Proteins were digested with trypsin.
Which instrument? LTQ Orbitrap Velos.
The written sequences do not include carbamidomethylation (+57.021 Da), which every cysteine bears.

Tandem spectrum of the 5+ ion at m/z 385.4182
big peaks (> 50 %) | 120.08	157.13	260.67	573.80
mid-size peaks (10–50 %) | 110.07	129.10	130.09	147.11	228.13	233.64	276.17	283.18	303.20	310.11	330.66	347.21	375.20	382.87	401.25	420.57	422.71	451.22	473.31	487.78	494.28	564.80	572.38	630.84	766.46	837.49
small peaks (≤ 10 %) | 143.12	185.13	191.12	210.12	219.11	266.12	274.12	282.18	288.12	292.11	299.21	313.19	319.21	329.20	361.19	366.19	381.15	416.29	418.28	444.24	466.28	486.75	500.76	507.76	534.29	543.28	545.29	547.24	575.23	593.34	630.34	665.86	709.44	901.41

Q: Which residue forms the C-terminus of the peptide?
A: That is lysine (K).

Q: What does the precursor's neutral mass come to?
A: 1922.055 Da, obtained as 5 × (m/z − 1.00728).

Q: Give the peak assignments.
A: 110.07 immonium H; 120.08 immonium F; 129.10 y1-H2O; 130.09 y1-NH3; 147.11 y1; 157.13 internal AI-CO; 185.13 internal AI; 191.12 internal AF-CO; 219.11 internal AF; 228.13 internal GLG; 266.12 internal HAG; 276.17 b2; 303.20 y3; 310.11 internal GDH; 319.21 a3; 329.20 b3-H2O; 347.21 b3; 381.15 internal GDHA; 382.87 y12^3+; 416.29 y4; 420.57 y13^3+; 444.24 y14^3+; 466.28 a4; 473.31 y5; 487.78 y10^2+; 494.28 b4; 545.29 y11^2+; 564.80 y12-H2O^2+; 572.38 y6; 573.80 y12^2+; 593.34 b5; 630.34 y13^2+; 665.86 y14^2+; 709.44 y7; 766.46 y8; 837.49 y9

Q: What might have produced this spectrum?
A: FKAFVAIGDHAGHVGLGVK
Probability correct: 99%